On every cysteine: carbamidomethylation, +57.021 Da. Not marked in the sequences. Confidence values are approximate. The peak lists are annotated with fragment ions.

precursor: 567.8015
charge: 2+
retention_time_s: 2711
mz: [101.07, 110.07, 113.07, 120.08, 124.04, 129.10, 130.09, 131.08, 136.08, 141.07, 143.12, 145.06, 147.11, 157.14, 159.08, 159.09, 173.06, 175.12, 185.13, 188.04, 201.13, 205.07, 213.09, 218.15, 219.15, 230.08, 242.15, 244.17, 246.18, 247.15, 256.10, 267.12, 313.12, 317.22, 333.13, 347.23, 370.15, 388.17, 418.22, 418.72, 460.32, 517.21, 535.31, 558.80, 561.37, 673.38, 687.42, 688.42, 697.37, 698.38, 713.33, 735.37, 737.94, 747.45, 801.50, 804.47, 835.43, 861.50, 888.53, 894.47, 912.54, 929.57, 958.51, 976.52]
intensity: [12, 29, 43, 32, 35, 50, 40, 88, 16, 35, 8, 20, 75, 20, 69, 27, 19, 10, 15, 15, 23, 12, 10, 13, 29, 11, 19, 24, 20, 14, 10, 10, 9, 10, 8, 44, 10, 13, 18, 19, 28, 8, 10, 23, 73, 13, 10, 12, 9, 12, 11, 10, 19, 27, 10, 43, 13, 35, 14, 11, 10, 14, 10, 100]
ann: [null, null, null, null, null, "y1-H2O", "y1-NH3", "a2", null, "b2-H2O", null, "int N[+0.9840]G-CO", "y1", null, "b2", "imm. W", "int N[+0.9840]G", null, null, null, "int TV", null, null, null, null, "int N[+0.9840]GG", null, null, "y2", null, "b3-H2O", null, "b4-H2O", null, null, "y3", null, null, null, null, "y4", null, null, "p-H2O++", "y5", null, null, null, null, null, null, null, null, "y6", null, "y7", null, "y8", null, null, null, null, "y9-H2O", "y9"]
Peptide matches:
1. GTN[+0.9840]GGWTLTVK, very high, 99%
Matched intensity: 58%
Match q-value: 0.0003
Stretches of unproven order: G1-T2

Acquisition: Sample conditions: material: bacterial cells; medium: meat simulation medium; time: exponential growth phase. Digestion of the proteins employed trypsin. The fragmentation method was HCD, and the measurements were made on Q Exactive HF-X.